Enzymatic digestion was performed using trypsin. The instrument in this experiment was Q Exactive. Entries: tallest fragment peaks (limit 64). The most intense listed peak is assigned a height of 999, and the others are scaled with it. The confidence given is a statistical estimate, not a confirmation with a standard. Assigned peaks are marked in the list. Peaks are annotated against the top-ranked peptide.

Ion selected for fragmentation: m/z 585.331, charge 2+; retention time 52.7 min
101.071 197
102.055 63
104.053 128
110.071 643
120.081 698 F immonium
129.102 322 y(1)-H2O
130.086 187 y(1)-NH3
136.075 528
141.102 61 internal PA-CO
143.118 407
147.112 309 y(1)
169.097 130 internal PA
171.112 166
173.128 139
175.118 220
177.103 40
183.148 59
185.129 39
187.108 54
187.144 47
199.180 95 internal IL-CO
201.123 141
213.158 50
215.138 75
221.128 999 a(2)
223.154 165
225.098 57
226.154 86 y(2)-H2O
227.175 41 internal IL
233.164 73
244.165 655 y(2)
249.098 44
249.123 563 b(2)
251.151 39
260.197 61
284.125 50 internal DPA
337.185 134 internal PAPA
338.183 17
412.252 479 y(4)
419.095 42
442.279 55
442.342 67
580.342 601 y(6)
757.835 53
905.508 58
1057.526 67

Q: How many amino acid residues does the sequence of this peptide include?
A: Residue count: 11.

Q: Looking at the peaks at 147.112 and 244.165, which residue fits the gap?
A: That is a gap of 97.053, so it matches proline (P) (residue mass 97.053).

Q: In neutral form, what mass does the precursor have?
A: It is 1168.647 Da, since (m/z − 1.00728) × 2 gives that value.

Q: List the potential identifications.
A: TFILDPAPAPK (confident, 99%)

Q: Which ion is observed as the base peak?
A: At m/z 221.128 the ion is a(2), which denotes the first 2 residues (TF), charge 1+, minus CO.

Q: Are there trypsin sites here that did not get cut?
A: The peptide contains none.

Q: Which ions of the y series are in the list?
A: y1, y2, y4 and y6.

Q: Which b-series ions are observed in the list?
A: b2.